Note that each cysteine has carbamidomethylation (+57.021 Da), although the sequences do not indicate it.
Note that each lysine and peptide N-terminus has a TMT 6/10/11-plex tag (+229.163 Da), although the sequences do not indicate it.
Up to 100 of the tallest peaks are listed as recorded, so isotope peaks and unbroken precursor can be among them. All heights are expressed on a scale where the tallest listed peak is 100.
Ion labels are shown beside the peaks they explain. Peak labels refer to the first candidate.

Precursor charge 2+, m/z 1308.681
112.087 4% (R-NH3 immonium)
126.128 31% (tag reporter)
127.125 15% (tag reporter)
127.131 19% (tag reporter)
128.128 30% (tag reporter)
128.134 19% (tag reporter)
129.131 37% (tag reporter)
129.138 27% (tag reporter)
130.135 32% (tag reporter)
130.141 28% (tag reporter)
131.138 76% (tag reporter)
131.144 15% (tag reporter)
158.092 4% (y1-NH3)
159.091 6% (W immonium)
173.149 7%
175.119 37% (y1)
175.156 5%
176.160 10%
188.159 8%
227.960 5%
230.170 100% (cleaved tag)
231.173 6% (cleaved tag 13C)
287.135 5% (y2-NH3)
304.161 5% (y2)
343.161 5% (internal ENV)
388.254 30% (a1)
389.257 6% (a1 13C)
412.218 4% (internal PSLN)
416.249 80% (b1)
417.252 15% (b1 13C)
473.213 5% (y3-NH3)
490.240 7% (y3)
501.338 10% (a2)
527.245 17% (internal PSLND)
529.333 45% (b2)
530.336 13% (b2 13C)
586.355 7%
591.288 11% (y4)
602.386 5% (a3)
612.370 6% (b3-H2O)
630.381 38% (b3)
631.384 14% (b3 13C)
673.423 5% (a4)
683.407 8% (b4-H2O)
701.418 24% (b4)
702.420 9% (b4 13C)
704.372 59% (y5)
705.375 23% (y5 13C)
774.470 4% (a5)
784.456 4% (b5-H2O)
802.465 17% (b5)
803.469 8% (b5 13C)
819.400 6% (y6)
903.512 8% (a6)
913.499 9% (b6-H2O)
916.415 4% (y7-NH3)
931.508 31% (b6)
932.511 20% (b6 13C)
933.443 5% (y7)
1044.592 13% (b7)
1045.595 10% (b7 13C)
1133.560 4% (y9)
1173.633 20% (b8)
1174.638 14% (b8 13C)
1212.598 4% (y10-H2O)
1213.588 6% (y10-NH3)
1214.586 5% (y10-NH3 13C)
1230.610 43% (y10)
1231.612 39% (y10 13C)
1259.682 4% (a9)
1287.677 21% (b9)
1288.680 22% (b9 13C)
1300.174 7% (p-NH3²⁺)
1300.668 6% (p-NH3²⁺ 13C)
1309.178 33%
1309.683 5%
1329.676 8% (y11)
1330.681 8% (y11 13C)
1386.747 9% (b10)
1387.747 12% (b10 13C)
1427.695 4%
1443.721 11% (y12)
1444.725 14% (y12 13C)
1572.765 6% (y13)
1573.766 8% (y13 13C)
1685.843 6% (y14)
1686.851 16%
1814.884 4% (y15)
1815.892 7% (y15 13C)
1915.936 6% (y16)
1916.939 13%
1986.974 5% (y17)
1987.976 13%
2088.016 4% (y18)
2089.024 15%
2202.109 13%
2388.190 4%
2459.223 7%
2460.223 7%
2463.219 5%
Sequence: WLTATELENVPSLNDITWER
P(correct): 99%
Alternatives: none in contention
Modifications: only the fixed ones | Monoisotopic mass: 2615.3434 Da | Matched intensity: 89% | Backbone bonds with an ion: 18 of 19 | Observed mass: 2615.347 Da

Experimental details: Origin (species): Drosophila melanogaster. The sample: material: embryos; time: 18-24 h after egg laying; extract: anti-HA immunoprecipitation; mixed conditions: BRWD3-HA IP and Oregon-R control IP, 3 replicates each. Enzyme used for proteolysis: trypsin. Fragmentation by HCD; spectra measured on Orbitrap Fusion.